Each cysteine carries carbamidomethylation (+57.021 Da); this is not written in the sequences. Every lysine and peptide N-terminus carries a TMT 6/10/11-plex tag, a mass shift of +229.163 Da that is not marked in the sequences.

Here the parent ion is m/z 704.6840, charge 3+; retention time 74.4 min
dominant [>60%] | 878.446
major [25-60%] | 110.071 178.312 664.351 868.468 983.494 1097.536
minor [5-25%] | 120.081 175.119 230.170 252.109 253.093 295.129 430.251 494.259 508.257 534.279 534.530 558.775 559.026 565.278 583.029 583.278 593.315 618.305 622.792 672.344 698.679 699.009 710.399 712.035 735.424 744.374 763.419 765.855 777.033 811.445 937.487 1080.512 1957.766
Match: AEYAVDHNN(deam)GTGALFFR, 0.99
Mods: deamidation on N9
Share of listed intensity explained: 73%
Bonds covered: 12 of 16
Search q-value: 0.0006
Measured neutral mass: 2111.030 Da
Order not fixed by the main ion series: A1-E2, G12-A13, L14-F16
Fragment matches: 175.12 is y1, 710.40 is y6, 811.45 is y7, 868.47 is y8, 983.49 is y9, 1097.54 is y10, 430.25 is b2, 593.32 is b3, 664.35 is b4, 763.42 is b5, 878.45 is b6, 508.26 is b7^2, 565.28 is b8^2, 622.79 is b9^2, 765.86 is b13^2, 1080.51 is y10-NH3, 735.42 is a5, 698.68 is precursor-H2O^3, 699.01 is precursor-NH3^3, 252.11 is internal HN, 253.09 is internal DH, 110.07 is immonium H, 120.08 is immonium F, 230.17 is tag ion

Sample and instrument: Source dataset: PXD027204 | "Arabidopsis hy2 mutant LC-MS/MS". Taxon: Arabidopsis thaliana. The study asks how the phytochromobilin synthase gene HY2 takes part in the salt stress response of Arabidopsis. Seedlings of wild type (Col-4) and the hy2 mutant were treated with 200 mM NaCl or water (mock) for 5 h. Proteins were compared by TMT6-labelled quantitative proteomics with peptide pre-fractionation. Experimental condition: strain: Col-4; material: seedlings; genotype: wild type; medium: half-strength Murashige and Skoog, 1% sucrose, agar; fraction: 5. Digested with trypsin. These are HCD spectra acquired on Orbitrap Fusion Lumos.